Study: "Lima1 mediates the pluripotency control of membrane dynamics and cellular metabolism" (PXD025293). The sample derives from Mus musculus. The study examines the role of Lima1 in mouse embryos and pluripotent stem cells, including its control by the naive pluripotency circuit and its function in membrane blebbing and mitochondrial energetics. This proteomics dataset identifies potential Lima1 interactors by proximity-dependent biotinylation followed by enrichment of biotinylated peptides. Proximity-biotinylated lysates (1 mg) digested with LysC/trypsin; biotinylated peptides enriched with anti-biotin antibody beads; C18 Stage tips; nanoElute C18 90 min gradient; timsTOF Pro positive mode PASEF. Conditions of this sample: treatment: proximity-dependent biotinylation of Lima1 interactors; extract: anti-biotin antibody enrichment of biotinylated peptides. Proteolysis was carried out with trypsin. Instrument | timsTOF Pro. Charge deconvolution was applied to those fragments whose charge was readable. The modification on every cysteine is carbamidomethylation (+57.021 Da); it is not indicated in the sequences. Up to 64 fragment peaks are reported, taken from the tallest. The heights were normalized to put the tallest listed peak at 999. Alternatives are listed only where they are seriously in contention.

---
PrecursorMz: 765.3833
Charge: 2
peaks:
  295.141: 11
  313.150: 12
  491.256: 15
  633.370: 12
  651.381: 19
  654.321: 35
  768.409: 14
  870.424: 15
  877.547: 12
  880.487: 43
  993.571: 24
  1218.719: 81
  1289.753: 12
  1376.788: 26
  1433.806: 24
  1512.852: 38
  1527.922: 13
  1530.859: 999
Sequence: SSLCLVLSTRPHC (prob. 55%)
Measured neutral mass: 1528.752 Da
Annotation: y(7) at 870.424